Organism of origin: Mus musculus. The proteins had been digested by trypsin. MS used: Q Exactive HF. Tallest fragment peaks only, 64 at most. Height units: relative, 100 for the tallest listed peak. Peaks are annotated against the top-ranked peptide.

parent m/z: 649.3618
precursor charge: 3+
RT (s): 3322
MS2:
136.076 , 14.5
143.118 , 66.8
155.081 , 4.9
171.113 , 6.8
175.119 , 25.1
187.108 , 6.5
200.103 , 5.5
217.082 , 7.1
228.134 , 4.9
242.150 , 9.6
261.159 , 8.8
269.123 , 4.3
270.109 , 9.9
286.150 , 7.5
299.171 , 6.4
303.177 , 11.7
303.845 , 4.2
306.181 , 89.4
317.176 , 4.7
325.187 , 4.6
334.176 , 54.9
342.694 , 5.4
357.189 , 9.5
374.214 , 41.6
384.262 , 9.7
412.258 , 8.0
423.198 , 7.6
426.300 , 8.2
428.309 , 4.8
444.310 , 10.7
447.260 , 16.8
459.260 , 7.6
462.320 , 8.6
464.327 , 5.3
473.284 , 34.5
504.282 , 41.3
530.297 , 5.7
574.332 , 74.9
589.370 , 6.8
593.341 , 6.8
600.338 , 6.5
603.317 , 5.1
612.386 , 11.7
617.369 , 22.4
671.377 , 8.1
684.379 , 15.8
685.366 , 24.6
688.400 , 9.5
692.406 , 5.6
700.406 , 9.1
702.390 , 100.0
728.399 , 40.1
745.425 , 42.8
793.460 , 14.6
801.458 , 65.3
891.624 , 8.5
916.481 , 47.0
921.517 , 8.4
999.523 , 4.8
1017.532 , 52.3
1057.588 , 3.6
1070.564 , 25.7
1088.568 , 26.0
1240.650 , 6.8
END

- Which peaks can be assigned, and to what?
  175.119 y1+ +R
303.177 y2+ +Q
374.214 y3+ +A
473.284 y4+ +V
574.332 y5+ +T
702.390 y6+ +Q
801.458 y7+ +V
916.481 y8+ +D
1017.532 y9+ +T
1088.568 y10+ +A
171.113 b1+ +[Carbamidomethyl]-L
334.176 b2+ +Y
447.260 b3+ +I
504.282 b4+ +G
617.369 b5+ +L
688.400 b6+ +A
745.425 b7+ +G
286.150 y2-NH3+
357.189 y3-NH3+
684.379 y6-H2O+
685.366 y6-NH3+
342.694 y6-H2O++
999.523 y9-H2O+
1070.564 y10-H2O+
143.118 a1+
306.181 a2+
589.370 a5+
200.103 internal-AQ
217.082 internal-TD
228.134 internal-VQ
242.150 internal-GLA
299.171 internal-VAQ
136.076 imm(Y)

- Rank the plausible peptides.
  [Carbamidomethyl]-LYIGLAGLATDVQTVAQR
P(correct): 90%

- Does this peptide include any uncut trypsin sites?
  Zero.

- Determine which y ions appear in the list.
  y1, y2, y3, y4, y5, y6, y7, y8, y9 and y10.